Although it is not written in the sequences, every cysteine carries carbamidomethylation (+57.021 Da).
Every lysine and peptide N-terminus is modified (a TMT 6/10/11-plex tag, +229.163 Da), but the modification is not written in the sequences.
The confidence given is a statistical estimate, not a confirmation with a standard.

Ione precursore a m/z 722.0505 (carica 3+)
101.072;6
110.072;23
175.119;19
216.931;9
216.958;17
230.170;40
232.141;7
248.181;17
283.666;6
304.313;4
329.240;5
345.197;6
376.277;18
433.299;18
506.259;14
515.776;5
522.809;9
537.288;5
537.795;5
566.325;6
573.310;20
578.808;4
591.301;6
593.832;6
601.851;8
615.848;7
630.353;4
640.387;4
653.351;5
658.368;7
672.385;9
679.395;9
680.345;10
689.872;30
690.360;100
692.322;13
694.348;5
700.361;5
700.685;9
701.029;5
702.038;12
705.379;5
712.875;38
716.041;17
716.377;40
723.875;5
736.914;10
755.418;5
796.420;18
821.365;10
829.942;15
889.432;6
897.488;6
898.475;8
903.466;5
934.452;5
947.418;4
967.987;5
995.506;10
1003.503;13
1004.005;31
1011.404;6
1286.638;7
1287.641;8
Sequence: EVDKNWLEGEHHGR 0.99
Mass error: +3.2 ppm
Matched intensity: 38%
Backbone bonds with an ion: 10 of 13
Protein: Vinexin (Sorbs3, A6HTJ5)
Position in protein: 475-488
Species: Rattus norvegicus
Neutral mass: 2163.130 Da
Peak assignments: imm H at 110.072, y1 at 175.119, tag ion at 230.170, y2 at 232.141, y4 at 506.259, b5^2 at 522.809, b3 at 573.310, b6^2 at 615.848, b7^2 at 672.385, y6 at 692.322, precursor-H2O^3 at 716.041, precursor-NH3^3 at 716.377, b8^2 at 736.914, y11^2 at 796.420, y7 at 821.365, b10^2 at 829.942, b11^2 at 898.475, y13^2 at 903.466, y8 at 934.452, b13^2 at 995.506

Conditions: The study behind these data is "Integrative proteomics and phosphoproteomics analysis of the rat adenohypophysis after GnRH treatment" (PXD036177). organism=Rattus norvegicus. Conditions of this sample: material: adenohypophysis; multiplexed conditions: negative control and GnRH (gonadorelin) treated. The protease here was trypsin. Instrument: Q Exactive HF; fragmentation: HCD.